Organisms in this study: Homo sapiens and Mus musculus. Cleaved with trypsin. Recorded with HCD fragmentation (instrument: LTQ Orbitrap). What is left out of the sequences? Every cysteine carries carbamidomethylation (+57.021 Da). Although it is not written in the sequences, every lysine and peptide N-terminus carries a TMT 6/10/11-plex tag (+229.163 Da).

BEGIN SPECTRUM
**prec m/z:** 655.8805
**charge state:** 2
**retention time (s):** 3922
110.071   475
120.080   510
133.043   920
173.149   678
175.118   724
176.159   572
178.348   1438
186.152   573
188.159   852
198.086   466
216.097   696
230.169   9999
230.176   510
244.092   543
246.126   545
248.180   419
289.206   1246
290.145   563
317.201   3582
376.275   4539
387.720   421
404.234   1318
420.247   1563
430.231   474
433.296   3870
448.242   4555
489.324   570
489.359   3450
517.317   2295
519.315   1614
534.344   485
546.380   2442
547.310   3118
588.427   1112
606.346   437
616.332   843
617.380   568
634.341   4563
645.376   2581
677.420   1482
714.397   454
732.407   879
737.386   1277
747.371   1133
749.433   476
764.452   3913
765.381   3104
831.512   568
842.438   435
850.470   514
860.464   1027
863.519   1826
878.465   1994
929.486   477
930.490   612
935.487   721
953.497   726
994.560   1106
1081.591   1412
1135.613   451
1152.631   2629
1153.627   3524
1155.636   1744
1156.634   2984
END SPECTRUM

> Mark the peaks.
230.169 (cleaved tag) | 289.206 (a1+) | 317.201 (b1+) | 376.275 (y1+) | 420.247 (a2+) | 430.231 (b2-H2O+) | 433.296 (y2+) | 448.242 (b2+) | 519.315 (a3+) | 546.380 (y3+) | 547.310 (b3+) | 606.346 (a4+) | 616.332 (b4-H2O+) | 634.341 (b4+) | 677.420 (y4+) | 737.386 (a5+) | 747.371 (b5-H2O+) | 764.452 (y5+) | 765.381 (b5+) | 850.470 (a6+) | 863.519 (y6+) | 878.465 (b6+) | 935.487 (b7+) | 994.560 (y7+)

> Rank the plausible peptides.
SMVSMLGK
Certainty: almost certain, 99%